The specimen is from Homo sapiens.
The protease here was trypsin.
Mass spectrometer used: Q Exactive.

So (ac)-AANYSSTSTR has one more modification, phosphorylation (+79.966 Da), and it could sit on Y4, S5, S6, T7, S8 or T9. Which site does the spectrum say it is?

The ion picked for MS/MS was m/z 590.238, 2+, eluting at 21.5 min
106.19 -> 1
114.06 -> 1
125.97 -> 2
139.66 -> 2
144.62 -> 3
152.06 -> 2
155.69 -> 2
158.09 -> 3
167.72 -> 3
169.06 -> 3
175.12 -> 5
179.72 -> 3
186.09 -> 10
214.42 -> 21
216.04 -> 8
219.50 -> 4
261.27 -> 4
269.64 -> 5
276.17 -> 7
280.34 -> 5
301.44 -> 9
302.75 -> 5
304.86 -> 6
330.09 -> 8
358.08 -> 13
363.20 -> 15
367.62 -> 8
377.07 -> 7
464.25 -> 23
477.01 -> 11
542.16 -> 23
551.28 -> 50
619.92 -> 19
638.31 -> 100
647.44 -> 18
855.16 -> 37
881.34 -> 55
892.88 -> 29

With the modification at Y4, the peptide reads (ac)-AANY(ph)SSTSTR. Modification at Y4 explains b(4) at 542.16 and y(6) at 638.31; modification at S5 does not. b(4) at 542.16, y(5) at 551.28 and y(6) at 638.31 can be matched with the modification on Y4, but not with it on S6. b(4) at 542.16, y(5) at 551.28 and y(6) at 638.31 can be matched with the modification on Y4, but not with it on T7.

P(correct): 99%
Fragment assignments:
mz,ion
114.06,b(1)
158.09,y(1)-NH3
175.12,y(1)
186.09,int. AN
216.04,imm. Y(ph)
276.17,y(2)
330.09,int. NY(ph)-CO
358.08,int. NY(ph)
363.20,y(3)
464.25,y(4)
542.16,b(4)
551.28,y(5)
638.31,y(6)
881.34,y(7)